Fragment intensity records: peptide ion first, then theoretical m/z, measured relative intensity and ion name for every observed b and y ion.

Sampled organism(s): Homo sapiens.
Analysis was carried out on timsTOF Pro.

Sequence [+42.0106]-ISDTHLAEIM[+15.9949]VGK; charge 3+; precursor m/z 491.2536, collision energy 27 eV
303.2027; 1.00 "y3" / 450.2381; 0.52 "y4" / 507.2761; 0.65 "y9^2" / 596.2675; 0.47 "b5" / 663.3239; 0.70 "b12^2" / 709.3515; 0.58 "b6" / 763.4019; 0.55 "y7" / 876.4859; 0.85 "y8" / 1013.5448; 0.40 "y9"

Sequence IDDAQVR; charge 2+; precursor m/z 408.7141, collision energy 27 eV
415.1823; 0.14 "b4" / 473.2831; 0.07 "y4" / 588.3100; 0.42 "y5" / 642.3093; 0.13 "b6" / 703.3369; 1.00 "y6"

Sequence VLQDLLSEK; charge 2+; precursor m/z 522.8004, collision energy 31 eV
363.1874; 0.41 "y3" / 476.2715; 0.26 "y4" / 589.3555; 0.63 "y5" / 704.3825; 0.47 "y6" / 832.4411; 1.00 "y7" / 945.5251; 0.30 "y8"